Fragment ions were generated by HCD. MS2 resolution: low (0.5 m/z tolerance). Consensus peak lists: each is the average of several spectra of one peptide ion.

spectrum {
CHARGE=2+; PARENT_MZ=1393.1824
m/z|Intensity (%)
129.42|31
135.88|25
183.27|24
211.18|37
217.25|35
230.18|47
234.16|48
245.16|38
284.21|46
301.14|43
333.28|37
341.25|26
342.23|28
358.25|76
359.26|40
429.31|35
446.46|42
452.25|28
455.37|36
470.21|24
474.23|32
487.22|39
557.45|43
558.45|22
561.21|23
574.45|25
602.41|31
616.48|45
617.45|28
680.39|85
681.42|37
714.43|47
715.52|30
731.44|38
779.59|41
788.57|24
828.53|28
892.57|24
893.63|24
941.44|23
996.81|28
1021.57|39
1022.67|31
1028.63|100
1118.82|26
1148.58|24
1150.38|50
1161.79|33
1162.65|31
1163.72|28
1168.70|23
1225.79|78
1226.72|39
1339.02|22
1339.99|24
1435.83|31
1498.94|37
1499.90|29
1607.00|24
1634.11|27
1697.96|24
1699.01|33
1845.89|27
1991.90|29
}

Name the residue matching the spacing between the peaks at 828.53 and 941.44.
The difference is 112.91, which corresponds to leucine or isoleucine (L/I), residue mass 113.08.

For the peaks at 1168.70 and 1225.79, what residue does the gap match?
For a gap of 57.09, the match is glycine (G), with residue mass 57.02.

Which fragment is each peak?
mz,ion
234.16,y(2) +SK
333.28,y(3) +V
446.46,y(4) +I
680.39,y(6) +SM[Oxidation]
779.59,y(7) +V
892.57,y(8) +L
1021.57,y(9) +E
1168.70,y(10) +F
1225.79,y(11) +G
1339.02,y(12) +L
1498.94,y(13) +C[Carbamidomethyl]
1697.96,y(15) +AQ
1150.38,y(20)^2
230.18,b(2) +ND
301.14,b(3) +A
358.25,b(4) +G
487.22,b(5) +E
731.44,b(7) +PF
828.53,b(8) +P
941.44,b(9) +L
284.21,b(3)-NH3
341.25,b(4)-NH3
470.21,b(5)-NH3
714.43,b(7)-NH3
681.42,y(6) isotope
1022.67,y(9) isotope
1226.72,y(11) isotope
1499.90,y(13) isotope

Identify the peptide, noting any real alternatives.
NDAGEPFPLFAQC[Carbamidomethyl]LGFELVSM[Oxidation]IVSK (confident, 99%)

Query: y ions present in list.
y2, y3, y4, y6, y7, y8, y9, y10, y11, y12, y13, y15 and y20.

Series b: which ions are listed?
b2, b3, b4, b5, b7, b8 and b9.

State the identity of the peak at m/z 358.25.
The ion observed at m/z 358.25 is b(4). It represents the first 4 residues (NDAG), charge 1+.